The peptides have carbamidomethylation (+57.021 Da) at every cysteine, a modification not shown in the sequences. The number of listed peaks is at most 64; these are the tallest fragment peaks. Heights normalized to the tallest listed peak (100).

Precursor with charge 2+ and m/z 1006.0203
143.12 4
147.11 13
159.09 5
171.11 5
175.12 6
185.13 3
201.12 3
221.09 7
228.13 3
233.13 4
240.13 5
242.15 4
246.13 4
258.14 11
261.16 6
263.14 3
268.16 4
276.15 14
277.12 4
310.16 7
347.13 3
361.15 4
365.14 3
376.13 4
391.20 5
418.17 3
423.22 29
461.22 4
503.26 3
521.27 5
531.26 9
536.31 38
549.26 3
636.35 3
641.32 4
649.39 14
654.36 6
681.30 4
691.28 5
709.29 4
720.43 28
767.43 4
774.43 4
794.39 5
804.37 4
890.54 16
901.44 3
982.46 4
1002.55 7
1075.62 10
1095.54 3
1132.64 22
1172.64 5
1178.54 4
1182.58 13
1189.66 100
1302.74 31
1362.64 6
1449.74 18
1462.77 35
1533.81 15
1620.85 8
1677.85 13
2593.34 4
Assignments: {"143.12": "int. GI-CO", "147.11": "y1+", "171.11": "int. GI", "185.13": "int. IA", "221.09": "b2+", "228.13": "int. GIG", "242.15": "int. GIA", "258.14": "y2-H2O+", "261.16": "int. LF", "276.15": "y2+", "277.12": "int. FE", "376.13": "int. GSAC", "391.20": "b4+", "423.22": "y3+", "521.27": "a6+", "531.26": "b6-H2O+", "536.31": "y4+", "549.26": "b6+", "649.39": "y5+", "681.30": "a7+", "691.28": "b7-H2O+", "709.29": "b7+", "720.43": "y6+", "804.37": "b8-H2O+", "890.54": "y8+", "1075.62": "y10+", "1132.64": "y11+", "1172.64": "y12-NH3+", "1178.54": "b13+", "1189.66": "y12+", "1302.74": "y13+", "1362.64": "b15+", "1462.77": "y14+", "1533.81": "y15+", "1620.85": "y16+", "1677.85": "y17+"}
Peptide matches:
1. YGIGSACIGGGQGIAILFEK, 0.99
PTMs: only the fixed ones; Formula: C90H143N23O27S; Theoretical neutral mass: 2010.0244 Da; Matched intensity: 78%; Species: Caenorhabditis elegans; Observed mass: 2010.026 Da

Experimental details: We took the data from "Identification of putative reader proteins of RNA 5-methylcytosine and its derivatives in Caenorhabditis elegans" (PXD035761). The biological source of the sample is Caenorhabditis elegans. Peptides were produced with trypsin as the protease. Tandem mass spectra were obtained on Q Exactive. Peaks come from MaxQuant's processed lists, in which most multiply charged fragments are given as 1+.